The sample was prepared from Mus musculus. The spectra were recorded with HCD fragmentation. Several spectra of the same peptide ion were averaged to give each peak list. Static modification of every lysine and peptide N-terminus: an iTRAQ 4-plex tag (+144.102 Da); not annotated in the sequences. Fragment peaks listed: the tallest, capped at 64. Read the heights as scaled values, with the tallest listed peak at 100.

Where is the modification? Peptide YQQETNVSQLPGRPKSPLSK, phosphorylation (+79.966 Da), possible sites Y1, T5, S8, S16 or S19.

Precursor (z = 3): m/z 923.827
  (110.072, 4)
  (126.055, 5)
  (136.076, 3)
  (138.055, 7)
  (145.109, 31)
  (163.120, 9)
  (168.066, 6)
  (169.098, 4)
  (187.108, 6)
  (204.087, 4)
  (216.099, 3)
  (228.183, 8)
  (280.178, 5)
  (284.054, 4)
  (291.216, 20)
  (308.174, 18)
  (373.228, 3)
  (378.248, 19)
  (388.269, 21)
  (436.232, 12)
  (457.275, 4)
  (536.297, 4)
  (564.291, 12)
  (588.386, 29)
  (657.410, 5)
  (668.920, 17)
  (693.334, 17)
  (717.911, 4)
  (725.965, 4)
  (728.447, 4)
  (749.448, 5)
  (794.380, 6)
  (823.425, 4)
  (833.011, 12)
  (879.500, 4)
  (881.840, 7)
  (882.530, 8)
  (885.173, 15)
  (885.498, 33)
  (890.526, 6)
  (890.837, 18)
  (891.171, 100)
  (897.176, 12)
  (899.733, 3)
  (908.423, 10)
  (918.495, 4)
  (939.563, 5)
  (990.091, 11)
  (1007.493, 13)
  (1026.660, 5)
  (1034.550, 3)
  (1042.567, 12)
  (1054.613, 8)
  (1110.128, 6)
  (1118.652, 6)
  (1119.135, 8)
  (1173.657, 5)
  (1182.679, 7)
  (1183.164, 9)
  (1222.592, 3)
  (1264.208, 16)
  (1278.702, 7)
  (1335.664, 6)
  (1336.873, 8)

Modified at S16: YQQETNVSQLPGRPKS(ph)PLSK. With the modification on S16 there is a fit to y2 at 378.248 and y4 at 588.386; with it on S19 there is not. S16, not S8, is consistent with y10 2+ at 717.911, b13 2+ at 823.425 and b10 at 1335.664. A modification at S16 accounts for b6 at 908.423, b7 at 1007.493 and b10 at 1335.664, whereas one at T5 does not.

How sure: very strong
Identified fragments: 136.076 imm(Y), 145.109 intact tag, 169.098 VS-H2O internal, 187.108 VS internal, 216.099 TN internal, 280.178 a1, 291.216 y1, 308.174 b1, 378.248 y2, 436.232 b2, 536.297 a3, 564.291 b3, 588.386 y4, 657.410 y5-H3PO4, 668.920 y10-H3PO4 2+, 693.334 b4, 717.911 y10 2+, 794.380 b5, 823.425 b13 2+, 833.011 y13-H3PO4 2+, 891.171 p-H3PO4 3+, 908.423 b6, 939.563 y15-H3PO4 2+, 990.091 y16-H3PO4 2+, 1007.493 b7, 1026.660 y7-H3PO4, 1042.567 b16-H3PO4 2+, 1054.613 y17-H3PO4 2+, 1182.679 y19-H3PO4 2+, 1183.164 y19-H3PO4 2+ 13C, 1222.592 b9, 1335.664 b10